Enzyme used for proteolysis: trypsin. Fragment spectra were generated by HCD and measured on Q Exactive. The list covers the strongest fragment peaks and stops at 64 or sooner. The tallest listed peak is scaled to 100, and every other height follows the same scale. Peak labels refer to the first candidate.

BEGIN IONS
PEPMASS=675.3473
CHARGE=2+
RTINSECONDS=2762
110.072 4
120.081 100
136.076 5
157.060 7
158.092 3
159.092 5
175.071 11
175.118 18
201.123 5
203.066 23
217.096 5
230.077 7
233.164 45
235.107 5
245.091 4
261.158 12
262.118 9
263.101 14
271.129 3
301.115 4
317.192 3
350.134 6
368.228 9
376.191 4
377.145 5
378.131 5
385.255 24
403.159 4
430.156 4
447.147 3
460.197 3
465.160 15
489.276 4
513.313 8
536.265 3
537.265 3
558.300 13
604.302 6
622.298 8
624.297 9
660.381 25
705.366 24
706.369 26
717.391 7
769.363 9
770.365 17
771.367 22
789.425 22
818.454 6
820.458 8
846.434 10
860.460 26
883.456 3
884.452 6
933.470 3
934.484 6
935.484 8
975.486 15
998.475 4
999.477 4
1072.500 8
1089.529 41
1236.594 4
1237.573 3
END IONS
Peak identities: 120.081 = imm. F, 158.092 = y1-NH3+, 175.118 = y1+, 230.077 = internal-ND, 233.164 = a2+, 261.158 = b2+, 262.118 = internal-FN, 301.115 = internal-NDA, 368.228 = y3-NH3+, 377.145 = internal-FND, 385.255 = y3+, 430.156 = internal-NDAE, 513.313 = y4+, 536.265 = y9-H2O++, 660.381 = y5+, 789.425 = y6+, 860.460 = y7+, 975.486 = y8+, 1072.500 = y9-NH3+, 1089.529 = y9+, 1236.594 = y10+
Peptide candidates:
- LFNDAEFQPLR (0.99)
Chemical formula: C62H92N16O18; Calculated mass: 1348.6776 Da; Error: +1.8 ppm; Share of listed intensity explained: 53%; Precursor neutral mass: 1348.680 Da